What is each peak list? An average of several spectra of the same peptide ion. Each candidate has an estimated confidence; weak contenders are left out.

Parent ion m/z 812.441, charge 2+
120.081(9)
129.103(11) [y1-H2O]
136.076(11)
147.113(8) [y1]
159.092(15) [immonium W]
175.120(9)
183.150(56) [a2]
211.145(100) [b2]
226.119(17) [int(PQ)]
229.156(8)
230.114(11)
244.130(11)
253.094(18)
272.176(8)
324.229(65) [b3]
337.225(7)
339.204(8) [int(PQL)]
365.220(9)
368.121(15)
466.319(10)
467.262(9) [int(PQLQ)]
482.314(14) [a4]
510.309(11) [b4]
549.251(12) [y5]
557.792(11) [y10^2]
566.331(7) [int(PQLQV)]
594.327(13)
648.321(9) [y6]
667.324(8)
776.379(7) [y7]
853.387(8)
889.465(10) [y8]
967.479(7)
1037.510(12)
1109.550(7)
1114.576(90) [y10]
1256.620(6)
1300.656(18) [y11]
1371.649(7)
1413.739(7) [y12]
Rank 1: PLLWPQLQVSEGEK 99%
Modified residues: none
Calculated mass: 1622.8668 Da
Share of listed intensity explained: 71%
Cleavages seen: 8 of 13
Taxon: Escherichia coli
Order taken from the database: P1-L2, P5-Q6, S10-E13

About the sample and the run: In terms of species, the sample is from Escherichia coli. Fragmentation by HCD.